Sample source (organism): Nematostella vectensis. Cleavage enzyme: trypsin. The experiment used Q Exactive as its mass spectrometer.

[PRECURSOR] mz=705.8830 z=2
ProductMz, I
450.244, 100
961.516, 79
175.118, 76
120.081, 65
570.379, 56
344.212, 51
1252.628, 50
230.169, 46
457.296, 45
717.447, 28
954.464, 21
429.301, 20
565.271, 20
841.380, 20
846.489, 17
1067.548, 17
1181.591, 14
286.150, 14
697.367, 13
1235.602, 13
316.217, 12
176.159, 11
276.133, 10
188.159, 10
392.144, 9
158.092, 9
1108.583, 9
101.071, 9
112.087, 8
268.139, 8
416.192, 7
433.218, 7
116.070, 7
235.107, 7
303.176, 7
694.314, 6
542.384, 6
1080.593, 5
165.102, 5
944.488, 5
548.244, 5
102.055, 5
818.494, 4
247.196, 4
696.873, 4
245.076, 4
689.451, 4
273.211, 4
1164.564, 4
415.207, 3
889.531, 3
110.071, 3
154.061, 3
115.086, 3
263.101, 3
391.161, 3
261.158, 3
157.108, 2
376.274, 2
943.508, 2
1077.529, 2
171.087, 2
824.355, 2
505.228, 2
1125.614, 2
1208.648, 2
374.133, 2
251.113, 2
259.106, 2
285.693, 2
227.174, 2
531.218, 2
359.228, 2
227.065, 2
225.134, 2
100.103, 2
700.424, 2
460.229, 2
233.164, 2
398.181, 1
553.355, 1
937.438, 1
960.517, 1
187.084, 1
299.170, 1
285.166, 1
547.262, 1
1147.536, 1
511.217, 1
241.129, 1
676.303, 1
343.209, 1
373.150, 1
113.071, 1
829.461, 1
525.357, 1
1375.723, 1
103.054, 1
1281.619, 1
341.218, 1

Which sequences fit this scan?
(+229.16)-NLLFQ(+0.98)DFQR
How sure: 99%

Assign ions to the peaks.
Q immonium at 101.071 | R-NH3 immonium at 112.087 | F immonium at 120.081 | y1-H2O at 157.108 | y1-NH3 at 158.092 | y1 at 175.118 | LL internal at 227.174 | cleaved tag at 230.169 | LF-CO internal at 233.164 | DF-CO internal at 235.107 | Q(+0.98)D internal at 245.076 | LF internal at 261.158 | DF internal at 263.101 | FQ internal at 276.133 | y2-H2O at 285.166 | y2-NH3 at 286.150 | y2 at 303.176 | a1 at 316.217 | b1 at 344.212 | DFQ internal at 391.161 | FQ(+0.98)D internal at 392.144 | a2 at 429.301 | y3-NH3 at 433.218 | y3 at 450.244 | b2 at 457.296 | LFQ(+0.98)D internal at 505.228 | a3 at 542.384 | y4-H2O at 547.262 | y4-NH3 at 548.244 | b3-NH3 at 553.355 | y4 at 565.271 | b3 at 570.379 | y5-H2O at 676.303 | a4 at 689.451 | y5 at 694.314 | precursor-H2O^2+ at 696.873 | precursor-NH3^2+ at 697.367 | b4-NH3 at 700.424 | b4 at 717.447 | a5 at 818.494 | y6-NH3 at 824.355 | b5-NH3 at 829.461 | y6 at 841.380 | b5 at 846.489 | y7-NH3 at 937.438 | b6-H2O at 943.508 | b6-NH3 at 944.488 | y7 at 954.464 | b6 at 961.516 | y8 at 1067.548 | a7 at 1080.593 | b7 at 1108.583

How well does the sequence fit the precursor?
The mass error is +0.6 ppm, as the calculated m/z is 705.8826.

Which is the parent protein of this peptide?
Myosin motor domain-containing protein (NEMVEDRAFT_v1g60683, A7RUF8), residues 167 to 175.

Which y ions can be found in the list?
y1, y2, y3, y4, y5, y6, y7 and y8.

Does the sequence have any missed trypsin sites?
Count: 0.